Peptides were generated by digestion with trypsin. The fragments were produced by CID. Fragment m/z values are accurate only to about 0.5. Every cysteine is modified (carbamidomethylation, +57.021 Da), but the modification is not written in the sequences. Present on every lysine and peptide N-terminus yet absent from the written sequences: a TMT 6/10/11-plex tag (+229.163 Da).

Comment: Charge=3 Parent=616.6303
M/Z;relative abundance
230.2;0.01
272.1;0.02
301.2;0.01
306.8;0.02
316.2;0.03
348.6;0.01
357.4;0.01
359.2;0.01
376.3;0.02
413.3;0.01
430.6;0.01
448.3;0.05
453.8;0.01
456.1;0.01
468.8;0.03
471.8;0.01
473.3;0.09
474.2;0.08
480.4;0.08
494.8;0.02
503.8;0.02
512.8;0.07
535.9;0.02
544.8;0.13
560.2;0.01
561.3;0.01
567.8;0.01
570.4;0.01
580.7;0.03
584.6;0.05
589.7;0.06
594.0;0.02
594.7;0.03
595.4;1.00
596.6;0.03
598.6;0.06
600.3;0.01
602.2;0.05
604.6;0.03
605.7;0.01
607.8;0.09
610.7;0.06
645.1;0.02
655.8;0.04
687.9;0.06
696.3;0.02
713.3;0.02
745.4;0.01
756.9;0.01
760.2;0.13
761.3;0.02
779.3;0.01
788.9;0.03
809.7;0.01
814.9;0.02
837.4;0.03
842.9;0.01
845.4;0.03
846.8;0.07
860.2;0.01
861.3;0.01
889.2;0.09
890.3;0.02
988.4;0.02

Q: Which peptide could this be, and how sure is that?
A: EDGNDEVM[+15.9949]TPSRPR
Probability: 0.99

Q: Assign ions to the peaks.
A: 272.1 -> y2; 480.4 -> y8 2+; 494.8 -> b7 2+; 544.8 -> y9 2+; 595.4 -> y5-NH3; 596.6 -> y5-NH3 isotope; 602.2 -> y10 2+; 687.9 -> y12 2+; 696.3 -> y6-NH3; 713.3 -> y6; 760.2 -> b5; 761.3 -> b5 isotope; 788.9 -> b12 2+; 837.4 -> b13 2+; 889.2 -> b6; 890.3 -> b6 isotope; 988.4 -> b7

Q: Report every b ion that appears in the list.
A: b5, b6, b7, b12 and b13.

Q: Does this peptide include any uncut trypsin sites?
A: No missed sites.

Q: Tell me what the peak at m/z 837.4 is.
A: Identity of m/z 837.4: b13 2+ - the first 13 residues (EDGNDEVMTPSRP), charge 2+.